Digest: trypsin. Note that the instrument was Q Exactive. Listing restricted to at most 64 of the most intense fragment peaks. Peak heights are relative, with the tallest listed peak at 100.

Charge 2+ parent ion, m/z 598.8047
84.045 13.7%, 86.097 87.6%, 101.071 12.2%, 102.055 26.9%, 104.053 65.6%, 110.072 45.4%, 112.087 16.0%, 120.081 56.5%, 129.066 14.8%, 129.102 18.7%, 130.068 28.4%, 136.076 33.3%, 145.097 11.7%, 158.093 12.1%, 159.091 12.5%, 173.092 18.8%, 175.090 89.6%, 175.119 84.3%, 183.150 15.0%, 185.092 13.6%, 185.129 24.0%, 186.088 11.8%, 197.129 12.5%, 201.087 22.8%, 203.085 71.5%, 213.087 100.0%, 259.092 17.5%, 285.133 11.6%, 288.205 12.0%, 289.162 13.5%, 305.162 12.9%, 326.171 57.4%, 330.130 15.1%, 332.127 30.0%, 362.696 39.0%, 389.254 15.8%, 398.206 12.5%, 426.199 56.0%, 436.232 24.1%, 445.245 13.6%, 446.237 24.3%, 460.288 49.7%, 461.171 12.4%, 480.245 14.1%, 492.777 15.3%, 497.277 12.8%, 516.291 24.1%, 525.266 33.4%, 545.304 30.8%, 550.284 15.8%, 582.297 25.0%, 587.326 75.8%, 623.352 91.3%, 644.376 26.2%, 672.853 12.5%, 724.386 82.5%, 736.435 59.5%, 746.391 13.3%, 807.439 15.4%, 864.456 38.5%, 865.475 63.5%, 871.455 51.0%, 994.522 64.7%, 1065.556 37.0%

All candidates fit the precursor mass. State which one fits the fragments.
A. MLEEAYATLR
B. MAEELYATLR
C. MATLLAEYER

The answer is B.

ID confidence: 0.99
Identified fragments:
84.045  Imm-E-H2O
86.097  Imm-L/I
102.055  Imm-E
104.053  Imm-M
112.087  Imm-R-NH3
136.076  Imm-Y
145.097  internal AT-CO
158.093  y(1)-NH3
173.092  internal AT
175.090  a(2)
175.119  y(1)
201.087  internal AE
203.085  b(2)
259.092  internal EE
288.205  y(2)
330.130  internal AEE
332.127  b(3)
389.254  y(3)
460.288  y(4)
461.171  b(4)
623.352  y(5)
736.435  y(6)
865.475  y(7)
994.522  y(8)
1065.556  y(9)
Probable second peptide in the scan: AGGFGYVVGVDR (2+), giving b(2) 129.066, b(3) 186.088, y(4) 446.237, y(5) 545.304, y(6) 644.376, y(7) 807.439, y(8) 864.456